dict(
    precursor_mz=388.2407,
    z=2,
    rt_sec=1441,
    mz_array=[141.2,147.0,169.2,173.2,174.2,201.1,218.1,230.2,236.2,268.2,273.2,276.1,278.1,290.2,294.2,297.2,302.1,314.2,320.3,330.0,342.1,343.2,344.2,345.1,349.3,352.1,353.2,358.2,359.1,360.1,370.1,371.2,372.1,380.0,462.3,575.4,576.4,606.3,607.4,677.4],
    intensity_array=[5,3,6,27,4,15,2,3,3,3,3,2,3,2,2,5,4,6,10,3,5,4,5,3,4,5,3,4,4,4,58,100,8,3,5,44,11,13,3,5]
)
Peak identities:
m/z 575.4: y5
m/z 173.2: a2
m/z 201.1: b2
m/z 576.4: y5 isotope
m/z 314.2: b3
m/z 462.3: y4
m/z 349.3: y3
m/z 147.0: y1
m/z 278.1: y2
Rank 1: SLILAMK 0.99
Modified residues: none
Mass error: -0.6 ppm
From protein: Highly divergent homeobox (HDX, Q7Z353)
Species: Homo sapiens
Order taken from the database: S1-L2

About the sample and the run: Source organism: Homo sapiens. The sample: strain: HEK293T; material: cells (anti-Flag affinity purification eluate); treatment: bait: Flag-tagged IARS1 construct; extract: anti-Flag immunoprecipitation, in-gel trypsin digest. The protease here was trypsin. The data come from Orbitrap Fusion Lumos. Low-resolution MS/MS; allow 0.5 m/z on fragment masses.